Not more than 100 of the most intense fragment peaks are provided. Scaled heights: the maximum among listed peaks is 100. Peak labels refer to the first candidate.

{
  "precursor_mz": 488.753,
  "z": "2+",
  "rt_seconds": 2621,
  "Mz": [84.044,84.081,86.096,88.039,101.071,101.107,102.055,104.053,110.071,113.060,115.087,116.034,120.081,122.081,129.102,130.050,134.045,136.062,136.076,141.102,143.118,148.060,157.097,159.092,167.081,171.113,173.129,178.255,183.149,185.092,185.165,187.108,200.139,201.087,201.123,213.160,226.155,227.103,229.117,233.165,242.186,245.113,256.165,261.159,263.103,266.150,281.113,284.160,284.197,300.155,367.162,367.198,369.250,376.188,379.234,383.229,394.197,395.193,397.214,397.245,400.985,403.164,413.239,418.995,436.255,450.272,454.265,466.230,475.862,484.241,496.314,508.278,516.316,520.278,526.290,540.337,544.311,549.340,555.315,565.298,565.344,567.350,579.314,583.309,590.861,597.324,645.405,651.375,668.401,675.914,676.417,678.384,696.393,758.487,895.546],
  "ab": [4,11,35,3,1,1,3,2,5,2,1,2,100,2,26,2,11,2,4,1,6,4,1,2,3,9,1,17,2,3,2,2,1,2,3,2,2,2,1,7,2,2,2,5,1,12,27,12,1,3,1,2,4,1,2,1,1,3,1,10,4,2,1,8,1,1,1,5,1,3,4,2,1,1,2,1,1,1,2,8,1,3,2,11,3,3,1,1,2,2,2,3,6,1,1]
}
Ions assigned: 134.045 y1 +D; 281.113 y2 +F; 394.197 y3 +L; 171.113 b2 +VA; 300.155 b3 +E; 484.241 b5 +PS; 583.309 b6 +V; 696.393 b7 +L; 116.034 y1-H2O; 263.103 y2-H2O; 376.188 y3-H2O; 466.230 b5-H2O; 565.298 b6-H2O; 678.384 b7-H2O; 143.118 a2; 555.315 a6; 668.401 a7; 157.097 int(PS-CO); 167.081 int(PS-H2O); 185.092 int(PS); 185.165 int(VL-CO); 187.108 int(SV); 201.087 int(AE); 213.160 int(VL); 227.103 int(EP); 233.165 int(LF-CO); 261.159 int(LF); 266.150 int(PSV-H2O); 284.160 int(PSV); 397.245 int(PSVL); 544.311 int(PSVLF); 84.044 Imm-E-H2O; 86.096 Imm-L/I; 88.039 Imm-D; 102.055 Imm-E; 120.081 Imm-F
Ranking:
1. VAEPSVLFD	0.99
Mods: none
Elemental formula: C45H69N9O15
Calculated monoisotopic mass: 975.4913 Da
Cleavages seen: 6 of 8
Protein match: 28S rRNA (uridine-N(3))-methyltransferase (SPOUT1, Q5T280)
Taxon: Homo sapiens
Order not shown by the fragments: V1-A2, P4-S5

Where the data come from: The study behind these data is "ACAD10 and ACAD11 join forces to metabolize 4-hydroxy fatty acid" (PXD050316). Sample organism: Homo sapiens. Digested with Glu-C. The fragmentation method was HCD, and the measurements were made on Orbitrap Fusion Lumos.